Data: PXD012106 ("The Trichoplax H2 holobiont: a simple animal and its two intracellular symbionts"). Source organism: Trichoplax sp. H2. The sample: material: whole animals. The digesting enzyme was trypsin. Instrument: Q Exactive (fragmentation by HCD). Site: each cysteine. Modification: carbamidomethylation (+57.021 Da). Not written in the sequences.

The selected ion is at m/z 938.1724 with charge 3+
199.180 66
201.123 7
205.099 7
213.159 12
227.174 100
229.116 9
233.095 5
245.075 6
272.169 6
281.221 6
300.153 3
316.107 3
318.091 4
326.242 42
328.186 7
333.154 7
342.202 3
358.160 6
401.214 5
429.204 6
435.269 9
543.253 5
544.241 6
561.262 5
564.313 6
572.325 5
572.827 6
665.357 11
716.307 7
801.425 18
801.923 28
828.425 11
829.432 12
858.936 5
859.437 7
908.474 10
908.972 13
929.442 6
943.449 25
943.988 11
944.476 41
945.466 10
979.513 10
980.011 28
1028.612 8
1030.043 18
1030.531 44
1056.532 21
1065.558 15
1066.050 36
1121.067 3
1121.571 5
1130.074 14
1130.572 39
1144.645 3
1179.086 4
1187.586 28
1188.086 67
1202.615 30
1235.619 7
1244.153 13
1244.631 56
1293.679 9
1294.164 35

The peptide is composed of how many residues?
Its length is 25 residues.

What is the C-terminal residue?
Arginine, symbol R.

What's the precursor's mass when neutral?
2811.495 Da, i.e. (m/z − 1.00728) × 3.

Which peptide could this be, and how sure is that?
ILVLDEATAAVDLETDDLIQETIRR - 99%

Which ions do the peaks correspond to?
mz,ion
199.180,a2
227.174,b2
326.242,b3
328.186,internal VLD
342.202,internal DLI
358.160,internal LDE
572.325,y9 2+
572.827,y9 2+ isotope
801.425,y13 2+
801.923,y13 2+ isotope
858.936,y14 2+
859.437,y14 2+ isotope
908.474,y15 2+
908.972,y15 2+ isotope
943.988,y16 2+
979.513,y17 2+
1028.612,y8
1030.043,y18 2+
1056.532,y19-H2O 2+
1065.558,y19 2+
1066.050,y19 2+ isotope
1121.067,y20-H2O 2+
1121.571,y20-NH3 2+
1130.074,y20 2+
1179.086,y21-NH3 2+
1187.586,y21 2+
1188.086,y21 2+ isotope
1235.619,y22-NH3 2+
1293.679,y23 2+

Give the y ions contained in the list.
y8, y9, y13, y14, y15, y16, y17, y18, y19, y20, y21 and y23.